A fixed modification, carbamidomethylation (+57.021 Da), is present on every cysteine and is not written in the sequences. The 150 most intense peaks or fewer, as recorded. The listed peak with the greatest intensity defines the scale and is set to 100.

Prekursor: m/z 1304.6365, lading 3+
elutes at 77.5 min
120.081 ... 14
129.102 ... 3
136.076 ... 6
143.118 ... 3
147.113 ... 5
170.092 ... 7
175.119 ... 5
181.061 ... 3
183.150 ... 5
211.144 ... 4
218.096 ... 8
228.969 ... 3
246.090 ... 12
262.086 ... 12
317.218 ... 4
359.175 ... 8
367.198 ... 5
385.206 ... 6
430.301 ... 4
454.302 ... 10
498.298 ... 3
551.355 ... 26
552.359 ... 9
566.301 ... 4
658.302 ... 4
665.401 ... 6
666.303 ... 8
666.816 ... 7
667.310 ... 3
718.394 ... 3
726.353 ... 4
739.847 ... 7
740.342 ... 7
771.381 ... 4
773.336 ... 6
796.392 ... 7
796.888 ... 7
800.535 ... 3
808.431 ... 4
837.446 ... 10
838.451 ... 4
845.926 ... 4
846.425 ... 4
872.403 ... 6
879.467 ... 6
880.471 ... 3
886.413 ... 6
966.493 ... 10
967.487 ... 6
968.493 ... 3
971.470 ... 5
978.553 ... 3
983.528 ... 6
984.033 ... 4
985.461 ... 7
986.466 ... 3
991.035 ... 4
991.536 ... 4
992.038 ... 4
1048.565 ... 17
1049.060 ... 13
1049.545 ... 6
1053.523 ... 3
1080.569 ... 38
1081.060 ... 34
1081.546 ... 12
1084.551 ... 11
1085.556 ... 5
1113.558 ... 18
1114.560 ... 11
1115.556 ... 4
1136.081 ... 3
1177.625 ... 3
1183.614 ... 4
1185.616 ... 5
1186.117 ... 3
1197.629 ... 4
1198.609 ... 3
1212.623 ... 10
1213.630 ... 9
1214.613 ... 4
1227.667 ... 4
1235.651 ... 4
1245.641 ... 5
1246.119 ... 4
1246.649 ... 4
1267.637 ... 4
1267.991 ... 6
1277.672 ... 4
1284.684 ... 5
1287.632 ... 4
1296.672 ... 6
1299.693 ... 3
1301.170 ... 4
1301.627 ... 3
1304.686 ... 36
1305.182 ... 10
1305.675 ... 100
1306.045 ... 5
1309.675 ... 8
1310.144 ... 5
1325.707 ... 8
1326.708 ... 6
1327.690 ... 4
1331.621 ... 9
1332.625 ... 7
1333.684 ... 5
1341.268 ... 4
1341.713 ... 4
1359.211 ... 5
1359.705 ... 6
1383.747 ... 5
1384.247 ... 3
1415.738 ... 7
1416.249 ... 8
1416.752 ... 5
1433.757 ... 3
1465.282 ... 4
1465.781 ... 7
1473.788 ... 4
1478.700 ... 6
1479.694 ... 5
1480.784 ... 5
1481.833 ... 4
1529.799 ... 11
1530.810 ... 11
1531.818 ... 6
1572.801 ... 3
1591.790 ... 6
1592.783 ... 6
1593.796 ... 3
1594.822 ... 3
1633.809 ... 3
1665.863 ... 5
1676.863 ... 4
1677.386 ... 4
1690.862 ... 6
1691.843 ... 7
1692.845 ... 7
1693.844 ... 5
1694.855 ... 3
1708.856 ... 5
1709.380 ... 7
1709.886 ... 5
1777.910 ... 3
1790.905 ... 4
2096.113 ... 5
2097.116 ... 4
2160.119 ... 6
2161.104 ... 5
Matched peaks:
| m/z | ion |
|---|---|
| 147.113 | y1 +K |
| 454.302 | y4 +PPL |
| 551.355 | y5 +P |
| 665.401 | y6 +N |
| 837.446 | y8 +GD |
| 1113.558 | y10 +FE |
| 1212.623 | y11 +V |
| 1325.707 | y12 +L |
| 1529.799 | y14 +GF |
| 566.301 | b4 |
| 808.431 | b6 +EL |
| 879.467 | b7 +A |
| 966.493 | b8 +S |
| 1053.523 | b9 +S |
| 1331.621 | b11 +YD |
| 666.303 | b11^2 |
| 1478.700 | b12 +F |
| 739.847 | b12^2 |
| 1591.790 | b13 +L |
| 796.392 | b13^2 |
| 1690.862 | b14 +V |
| 845.926 | b14^2 |
| 129.102 | y1-H2O |
| 120.081 | immonium F |
| 136.076 | immonium Y |
| 552.359 | y5 M+1 |
| 740.342 | b12^2 M+1 |
| 796.888 | b13^2 M+1 |
| 838.451 | y8 M+1 |
| 846.425 | b14^2 M+1 |
| 880.471 | b7 M+1 |
| 1114.560 | y10 M+1 |
| 1115.556 | y10 M+2 |
| 1213.630 | y11 M+1 |
| 1326.708 | y12 M+1 |
| 1332.625 | b11 M+1 |
| 1479.694 | b12 M+1 |
| 1530.810 | y14 M+1 |
| 1531.818 | y14 M+2 |
| 1592.783 | b13 M+1 |
| 1593.796 | b13 M+2 |
Best hit: K(me)YLM(ox)ELASSYDFLVVEDDAYGFLVFEGDNPPPLK
P(correct): 85%
Modified residues: methylation on K1 and oxidation on M4
Elemental formula: C183H267N37O56S
Backbone bonds with an ion: 18 of 33
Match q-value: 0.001
Observed mass: 3910.888 Da
Order not shown by the fragments: K1-M4, E5-L6, Y10-D11, V15-Y20, G21-F22, F25-E26, G27-D28, P31-L33

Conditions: Cleavage enzyme: trypsin. MS/MS on Orbitrap Exploris 480, fragmentation by HCD.